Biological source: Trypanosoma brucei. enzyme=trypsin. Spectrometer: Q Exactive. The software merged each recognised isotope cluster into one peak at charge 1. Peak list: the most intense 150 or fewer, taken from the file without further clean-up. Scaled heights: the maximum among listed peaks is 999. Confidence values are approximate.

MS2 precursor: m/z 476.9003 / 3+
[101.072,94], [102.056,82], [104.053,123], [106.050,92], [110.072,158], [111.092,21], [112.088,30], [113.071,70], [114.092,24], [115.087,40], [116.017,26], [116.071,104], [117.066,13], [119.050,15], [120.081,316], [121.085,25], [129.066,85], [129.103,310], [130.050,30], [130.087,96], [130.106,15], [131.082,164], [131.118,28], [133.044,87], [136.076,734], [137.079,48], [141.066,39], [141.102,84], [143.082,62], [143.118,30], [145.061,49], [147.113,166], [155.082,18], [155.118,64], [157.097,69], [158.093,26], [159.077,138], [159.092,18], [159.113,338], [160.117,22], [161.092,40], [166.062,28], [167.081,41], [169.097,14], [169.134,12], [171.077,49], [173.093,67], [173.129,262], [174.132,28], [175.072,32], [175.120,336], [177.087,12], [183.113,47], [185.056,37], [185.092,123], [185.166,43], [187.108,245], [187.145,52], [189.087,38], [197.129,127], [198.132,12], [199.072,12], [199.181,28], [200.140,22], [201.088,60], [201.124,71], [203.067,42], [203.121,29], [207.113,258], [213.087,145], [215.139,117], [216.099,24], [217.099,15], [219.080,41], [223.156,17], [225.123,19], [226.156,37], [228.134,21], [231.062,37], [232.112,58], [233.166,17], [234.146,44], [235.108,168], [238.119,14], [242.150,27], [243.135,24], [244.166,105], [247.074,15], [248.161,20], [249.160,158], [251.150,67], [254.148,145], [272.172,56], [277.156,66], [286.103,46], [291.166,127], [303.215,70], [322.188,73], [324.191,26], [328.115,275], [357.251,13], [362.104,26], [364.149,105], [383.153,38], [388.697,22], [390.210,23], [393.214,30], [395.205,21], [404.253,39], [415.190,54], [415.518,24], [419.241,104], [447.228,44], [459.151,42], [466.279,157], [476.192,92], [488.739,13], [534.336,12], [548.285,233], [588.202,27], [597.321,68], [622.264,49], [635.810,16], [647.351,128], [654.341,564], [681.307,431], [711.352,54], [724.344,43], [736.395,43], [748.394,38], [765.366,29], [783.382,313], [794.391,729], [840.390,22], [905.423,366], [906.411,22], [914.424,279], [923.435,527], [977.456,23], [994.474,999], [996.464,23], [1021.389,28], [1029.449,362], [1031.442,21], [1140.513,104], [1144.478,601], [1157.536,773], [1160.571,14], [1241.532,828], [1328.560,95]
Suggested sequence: ASIYAEIN[-17.0265]HGTNR
Certainty: 0.70
Competing matches: none of these - 0.30
Observed mass: 1427.679 Da
Peak labels: imm. E 102.056 | imm. H 110.072 | imm. R-NH3 112.088 | a2 131.082 | imm. Y 136.076 | imm. Y isotope 137.079 | b2-H2O 141.066 | y1-NH3 158.093 | b2 159.077 | y1 175.120 | a3 244.166 | b3-H2O 254.148 | YAE internal 364.149 | y7-H2O++ 388.697 | y3 390.210 | y4 447.228 | y9-H2O++ 488.739 | y11++ 635.810 | y6 681.307 | b7 748.394 | y7 794.391 | y8-H2O 905.423 | y8-NH3 906.411 | y8 923.435 | y9 994.474 | y10 1157.536